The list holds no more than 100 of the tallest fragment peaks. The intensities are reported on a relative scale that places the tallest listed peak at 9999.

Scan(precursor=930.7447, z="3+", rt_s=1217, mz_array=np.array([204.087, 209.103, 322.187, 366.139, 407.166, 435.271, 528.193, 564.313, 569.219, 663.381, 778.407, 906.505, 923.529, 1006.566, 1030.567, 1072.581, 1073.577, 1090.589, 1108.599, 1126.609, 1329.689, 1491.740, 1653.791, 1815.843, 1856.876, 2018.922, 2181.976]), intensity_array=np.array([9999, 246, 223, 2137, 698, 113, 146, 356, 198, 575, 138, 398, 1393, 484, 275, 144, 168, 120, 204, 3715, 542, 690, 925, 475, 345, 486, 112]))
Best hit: AHIIEVN[Glycan:HexNAc6Hex4]K
ID confidence: good, 90%
Molecular formula: C113H188N18O62
Monoisotopic mass: 2789.2111 Da
Matched intensity: 85%
Bond coverage: 5 of 7
Protein match: Uncharacterized protein (A0A671UBK6)
Position in protein: 875-882
Species: Sparus aurata
Observed mass: 2789.212 Da
Identified fragments:
ox HexNAc	204.087
Y1	1126.609
ox HexHexNAc	366.139
Y0	923.529
Y4	1653.791
Y3	1491.740
b6	663.381
Y2	1329.689
Y5	1815.843
b5	564.313
b2	209.103
b3	322.187
ox Hex2HexNAc	528.193
b4	435.271

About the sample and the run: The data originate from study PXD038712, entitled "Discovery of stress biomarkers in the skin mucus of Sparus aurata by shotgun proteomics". Sample origin: Sparus aurata. Skin mucus diluted, solubilised with DTT/EDTA buffer, cleaned up with a 2D clean-up kit, SP3 preparation, trypsin/LysC digestion; nanoLC C18 (50 cm) on Q Exactive, positive DDA top-10 HCD. For digestion, trypsin was used. Measurements were performed with Q Exactive as the instrument.